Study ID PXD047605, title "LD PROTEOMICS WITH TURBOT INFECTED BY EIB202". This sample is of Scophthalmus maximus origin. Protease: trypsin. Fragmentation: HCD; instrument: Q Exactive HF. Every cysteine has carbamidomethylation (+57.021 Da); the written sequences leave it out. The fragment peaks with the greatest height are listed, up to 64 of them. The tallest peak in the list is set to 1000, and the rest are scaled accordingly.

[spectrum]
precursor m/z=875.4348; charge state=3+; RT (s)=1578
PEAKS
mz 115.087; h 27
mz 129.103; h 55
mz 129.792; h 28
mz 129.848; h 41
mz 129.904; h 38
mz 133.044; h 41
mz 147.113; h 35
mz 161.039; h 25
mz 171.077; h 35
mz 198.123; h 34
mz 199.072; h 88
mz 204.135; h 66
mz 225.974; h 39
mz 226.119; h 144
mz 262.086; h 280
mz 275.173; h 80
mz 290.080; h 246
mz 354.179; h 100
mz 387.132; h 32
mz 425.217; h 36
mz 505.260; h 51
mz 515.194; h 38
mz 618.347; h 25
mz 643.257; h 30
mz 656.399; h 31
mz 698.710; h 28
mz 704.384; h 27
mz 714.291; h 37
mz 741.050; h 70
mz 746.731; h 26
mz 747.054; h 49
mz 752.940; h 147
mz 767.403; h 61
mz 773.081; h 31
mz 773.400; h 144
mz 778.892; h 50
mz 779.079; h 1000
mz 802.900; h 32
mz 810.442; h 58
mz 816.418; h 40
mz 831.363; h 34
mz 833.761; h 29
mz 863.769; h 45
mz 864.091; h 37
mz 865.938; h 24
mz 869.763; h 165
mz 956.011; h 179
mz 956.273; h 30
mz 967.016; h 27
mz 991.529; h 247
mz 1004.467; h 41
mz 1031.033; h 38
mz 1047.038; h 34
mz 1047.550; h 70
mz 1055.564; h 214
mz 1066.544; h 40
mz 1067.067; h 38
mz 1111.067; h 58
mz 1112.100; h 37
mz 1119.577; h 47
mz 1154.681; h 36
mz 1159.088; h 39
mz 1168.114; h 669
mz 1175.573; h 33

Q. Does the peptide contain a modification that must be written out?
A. None to report.

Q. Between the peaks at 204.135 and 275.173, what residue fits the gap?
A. Subtraction gives 71.038, which matches the residue mass of alanine (A) (71.037).

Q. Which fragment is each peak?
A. y1 +K 147.113 | y2 +G 204.135 | y3 +A 275.173 | y5 +TE 505.260 | y6 +I 618.347 | y11 1154.681 | y14^2+ +GHR 752.940 | y15^2+ +D 810.442 | y17^2+ +YQ 956.011 | y18^2+ +A 991.529 | y19^2+ +Q 1055.564 | y20^2+ +Q 1119.577 | y20^3+ 746.731 | y21^2+ +P 1168.114 | y21^3+ 779.079 | b2 +CE 290.080 | b3 +P 387.132 | b4 +Q 515.194 | b5 +Q 643.257 | b6 +A 714.291 | b20^2+ 1175.573 | y1-H2O 129.103 | y19-NH3^2+ 1047.038 | a1 133.044 | a2 262.086 | prec-NH3^3+ 869.763 | internal PQ-CO 198.123 | internal PQ 226.119 | internal PQQ 354.179 | internal PQQA 425.217

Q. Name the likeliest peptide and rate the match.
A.
- CEPQQAYQDGHRPVQVIITEAGK - 0.99